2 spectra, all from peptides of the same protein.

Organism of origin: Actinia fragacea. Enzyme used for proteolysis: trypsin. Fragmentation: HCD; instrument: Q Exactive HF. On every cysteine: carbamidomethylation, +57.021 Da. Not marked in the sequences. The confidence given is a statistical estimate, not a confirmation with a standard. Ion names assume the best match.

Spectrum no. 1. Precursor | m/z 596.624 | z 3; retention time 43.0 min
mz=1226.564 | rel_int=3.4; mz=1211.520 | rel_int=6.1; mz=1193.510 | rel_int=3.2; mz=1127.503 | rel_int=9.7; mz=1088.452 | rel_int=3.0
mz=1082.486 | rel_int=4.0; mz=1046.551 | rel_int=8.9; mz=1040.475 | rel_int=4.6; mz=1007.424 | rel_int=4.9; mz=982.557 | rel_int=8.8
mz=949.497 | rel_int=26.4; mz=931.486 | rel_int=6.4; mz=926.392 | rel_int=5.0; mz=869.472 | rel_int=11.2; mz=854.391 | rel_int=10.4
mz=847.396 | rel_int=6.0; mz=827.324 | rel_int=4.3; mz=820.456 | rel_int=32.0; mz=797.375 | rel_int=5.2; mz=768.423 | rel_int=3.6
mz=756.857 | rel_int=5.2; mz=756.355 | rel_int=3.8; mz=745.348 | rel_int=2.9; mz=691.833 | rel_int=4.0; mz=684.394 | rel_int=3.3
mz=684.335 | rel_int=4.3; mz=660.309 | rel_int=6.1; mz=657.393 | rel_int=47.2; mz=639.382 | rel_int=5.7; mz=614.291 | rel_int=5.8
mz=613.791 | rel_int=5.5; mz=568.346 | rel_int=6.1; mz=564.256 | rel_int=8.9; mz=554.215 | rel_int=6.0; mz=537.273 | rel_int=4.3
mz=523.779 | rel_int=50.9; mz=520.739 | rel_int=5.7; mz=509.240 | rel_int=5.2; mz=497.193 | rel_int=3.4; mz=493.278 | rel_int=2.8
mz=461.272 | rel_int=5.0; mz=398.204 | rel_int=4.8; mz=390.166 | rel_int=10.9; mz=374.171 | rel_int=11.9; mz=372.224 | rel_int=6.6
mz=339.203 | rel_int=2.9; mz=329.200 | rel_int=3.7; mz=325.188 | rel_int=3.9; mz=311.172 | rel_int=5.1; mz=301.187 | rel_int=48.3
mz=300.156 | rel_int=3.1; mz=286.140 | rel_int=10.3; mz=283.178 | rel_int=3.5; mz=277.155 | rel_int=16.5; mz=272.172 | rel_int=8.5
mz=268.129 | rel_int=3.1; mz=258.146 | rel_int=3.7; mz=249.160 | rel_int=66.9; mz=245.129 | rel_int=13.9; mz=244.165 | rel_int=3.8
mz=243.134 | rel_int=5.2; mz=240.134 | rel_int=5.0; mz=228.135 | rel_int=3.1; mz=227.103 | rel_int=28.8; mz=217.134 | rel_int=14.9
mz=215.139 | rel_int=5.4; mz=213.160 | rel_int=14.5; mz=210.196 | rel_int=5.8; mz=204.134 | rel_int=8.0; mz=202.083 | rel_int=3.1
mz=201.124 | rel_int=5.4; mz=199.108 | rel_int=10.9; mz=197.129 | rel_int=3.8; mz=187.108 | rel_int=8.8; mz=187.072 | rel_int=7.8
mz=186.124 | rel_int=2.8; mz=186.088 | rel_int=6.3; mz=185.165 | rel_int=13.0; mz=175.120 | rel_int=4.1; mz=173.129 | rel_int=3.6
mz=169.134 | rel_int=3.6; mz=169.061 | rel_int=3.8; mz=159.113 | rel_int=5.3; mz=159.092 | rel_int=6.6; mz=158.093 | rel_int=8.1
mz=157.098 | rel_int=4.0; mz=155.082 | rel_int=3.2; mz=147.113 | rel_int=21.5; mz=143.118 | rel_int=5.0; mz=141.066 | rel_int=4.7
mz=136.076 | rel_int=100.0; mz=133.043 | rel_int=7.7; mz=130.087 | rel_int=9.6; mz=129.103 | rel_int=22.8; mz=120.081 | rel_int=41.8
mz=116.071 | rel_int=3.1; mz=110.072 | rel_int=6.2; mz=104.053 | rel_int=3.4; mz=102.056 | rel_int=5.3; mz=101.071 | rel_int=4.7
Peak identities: y1+ = 147.11, y2+ = 204.13, y3+ = 301.19, y4+ = 372.22, y7+ = 660.31, y8+ = 797.38, y9+ = 854.39, y10+ = 1040.48, y10++ = 520.74, y11+ = 1127.50, y11++ = 564.26, y12+ = 1226.56, y12++ = 613.79, y14++ = 691.83, y15++ = 756.36, b2+ = 277.16, y1-H2O+ = 129.10, y1-NH3+ = 130.09, y2-H2O+ = 186.12, y2-NH3+ = 187.11, y3-H2O+ = 283.18, a2+ = 249.16, int AAP = 240.13, int EGV-H2O = 268.13, int EGV = 286.14, int LEG = 300.16, immonium E = 102.06, immonium H = 110.07, immonium C(cam) = 133.04, immonium Y = 136.08, immonium W = 159.09, y12++ 13C = 614.29, y15++ 13C = 756.86
Sequence: YLEGVVSWGHGCAAPGK (prob. 0.99)

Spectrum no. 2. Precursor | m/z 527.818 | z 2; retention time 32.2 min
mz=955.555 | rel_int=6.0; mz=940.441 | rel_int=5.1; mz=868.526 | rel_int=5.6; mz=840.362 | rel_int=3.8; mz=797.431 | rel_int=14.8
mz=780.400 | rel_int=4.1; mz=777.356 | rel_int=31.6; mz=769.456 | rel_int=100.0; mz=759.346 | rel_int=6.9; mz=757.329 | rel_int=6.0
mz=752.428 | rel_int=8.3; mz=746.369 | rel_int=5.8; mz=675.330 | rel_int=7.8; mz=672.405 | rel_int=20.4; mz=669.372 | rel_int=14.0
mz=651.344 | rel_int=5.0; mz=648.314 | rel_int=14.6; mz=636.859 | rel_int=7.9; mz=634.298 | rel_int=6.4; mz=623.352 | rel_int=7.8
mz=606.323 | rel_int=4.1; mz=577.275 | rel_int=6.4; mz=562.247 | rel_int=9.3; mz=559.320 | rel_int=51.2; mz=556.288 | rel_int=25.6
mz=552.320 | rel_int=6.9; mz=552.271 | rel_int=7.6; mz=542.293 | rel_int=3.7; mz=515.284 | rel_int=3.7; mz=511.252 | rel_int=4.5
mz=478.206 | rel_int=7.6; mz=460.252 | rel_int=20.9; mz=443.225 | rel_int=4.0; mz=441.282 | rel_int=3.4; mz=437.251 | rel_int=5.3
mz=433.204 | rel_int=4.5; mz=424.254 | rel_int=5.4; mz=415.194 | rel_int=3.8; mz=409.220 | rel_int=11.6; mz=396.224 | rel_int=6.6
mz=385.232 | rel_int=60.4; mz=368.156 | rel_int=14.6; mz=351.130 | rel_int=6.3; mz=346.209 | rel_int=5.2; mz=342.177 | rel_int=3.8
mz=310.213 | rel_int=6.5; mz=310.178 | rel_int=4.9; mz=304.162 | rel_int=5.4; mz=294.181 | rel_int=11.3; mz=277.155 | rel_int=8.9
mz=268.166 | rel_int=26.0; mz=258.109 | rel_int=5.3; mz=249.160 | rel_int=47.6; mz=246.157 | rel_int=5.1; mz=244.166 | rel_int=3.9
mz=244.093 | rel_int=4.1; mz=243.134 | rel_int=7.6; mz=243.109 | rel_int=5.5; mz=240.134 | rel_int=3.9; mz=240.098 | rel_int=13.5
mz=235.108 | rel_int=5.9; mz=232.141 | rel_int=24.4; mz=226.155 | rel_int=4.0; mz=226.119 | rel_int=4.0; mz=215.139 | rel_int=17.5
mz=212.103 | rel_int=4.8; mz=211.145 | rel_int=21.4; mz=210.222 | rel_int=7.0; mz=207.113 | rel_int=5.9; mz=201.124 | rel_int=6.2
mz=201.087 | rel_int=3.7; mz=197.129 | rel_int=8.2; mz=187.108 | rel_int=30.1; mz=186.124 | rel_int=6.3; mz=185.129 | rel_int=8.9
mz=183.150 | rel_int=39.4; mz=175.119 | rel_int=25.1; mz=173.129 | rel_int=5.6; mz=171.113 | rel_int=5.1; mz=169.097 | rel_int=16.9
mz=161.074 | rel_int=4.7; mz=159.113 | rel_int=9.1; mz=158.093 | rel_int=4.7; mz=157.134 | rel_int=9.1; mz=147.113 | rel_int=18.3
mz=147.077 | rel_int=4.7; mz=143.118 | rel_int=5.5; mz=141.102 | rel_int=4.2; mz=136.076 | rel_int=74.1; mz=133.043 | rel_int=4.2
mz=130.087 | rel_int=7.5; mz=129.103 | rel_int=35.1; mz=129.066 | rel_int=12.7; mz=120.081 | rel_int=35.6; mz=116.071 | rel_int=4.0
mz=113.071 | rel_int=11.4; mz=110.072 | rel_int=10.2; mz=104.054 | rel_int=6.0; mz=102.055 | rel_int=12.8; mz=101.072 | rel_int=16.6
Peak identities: y1+ = 147.11, y3+ = 346.21, y4+ = 460.25, y5+ = 559.32, y6+ = 672.41, y7+ = 769.46, y7++ = 385.23, y8+ = 868.53, y9+ = 955.56, b2+ = 187.11, y1-H2O+ = 129.10, y1-NH3+ = 130.09, y2-NH3+ = 201.12, y4-NH3+ = 443.23, y5-NH3+ = 542.29, y7-NH3+ = 752.43, b2-H2O+ = 169.10, b3-H2O+ = 268.17, a2+ = 159.11, int VPI = 310.21, int VNQ = 342.18, int PIVN = 424.25, int PIVNQA = 623.35, immonium Q = 101.07
Sequence: VSVPIVNQAK (prob. 0.99)

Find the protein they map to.
Uncharacterized protein LOC116301615 (LOC116301615, A0A6P8IID2, Actinia tenebrosa).